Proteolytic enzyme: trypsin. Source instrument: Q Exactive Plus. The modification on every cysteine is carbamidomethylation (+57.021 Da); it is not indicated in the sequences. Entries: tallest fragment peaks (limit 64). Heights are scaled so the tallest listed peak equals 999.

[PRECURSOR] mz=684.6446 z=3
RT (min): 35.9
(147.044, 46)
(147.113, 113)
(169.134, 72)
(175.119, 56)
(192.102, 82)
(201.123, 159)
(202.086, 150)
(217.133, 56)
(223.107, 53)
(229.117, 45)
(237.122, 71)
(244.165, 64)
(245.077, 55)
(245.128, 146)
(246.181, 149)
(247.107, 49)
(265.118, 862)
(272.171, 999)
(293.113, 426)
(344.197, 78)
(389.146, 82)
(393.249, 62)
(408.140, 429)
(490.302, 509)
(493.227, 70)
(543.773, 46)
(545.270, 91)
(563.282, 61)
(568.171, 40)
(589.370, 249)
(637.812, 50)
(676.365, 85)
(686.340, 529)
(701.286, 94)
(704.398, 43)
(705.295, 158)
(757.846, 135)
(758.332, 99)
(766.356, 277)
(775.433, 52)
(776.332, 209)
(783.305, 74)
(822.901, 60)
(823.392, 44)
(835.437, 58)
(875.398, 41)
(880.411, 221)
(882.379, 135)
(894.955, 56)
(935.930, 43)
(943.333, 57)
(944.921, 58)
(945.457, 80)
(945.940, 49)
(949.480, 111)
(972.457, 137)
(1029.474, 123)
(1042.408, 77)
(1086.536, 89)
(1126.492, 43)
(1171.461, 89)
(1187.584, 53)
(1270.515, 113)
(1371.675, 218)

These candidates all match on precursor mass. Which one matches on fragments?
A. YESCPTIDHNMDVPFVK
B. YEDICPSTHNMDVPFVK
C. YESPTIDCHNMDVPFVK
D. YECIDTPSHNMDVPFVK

Candidate B.

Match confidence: almost certain, 99%
Annotated peaks: y1+ = 147.113; internal DI-CO = 201.123; internal PF-CO = 217.133; internal DI = 229.117; internal ED = 245.077; internal PF = 245.128; y2+ = 246.181; a2+ = 265.118; b2+ = 293.113; internal VPF = 344.197; internal DIC = 389.146; y3+ = 393.249; b3+ = 408.140; y4+ = 490.302; y9++ = 543.773; y5+ = 589.370; y11++ = 637.812; y12++ = 686.340; y6+ = 704.398; y13-NH3++ = 757.846; y13++ = 766.356; y14++ = 822.901; y7+ = 835.437; y15++ = 880.411; y16-H2O++ = 935.930; y8+ = 949.480; y9+ = 1086.536; y10+ = 1187.584; y12+ = 1371.675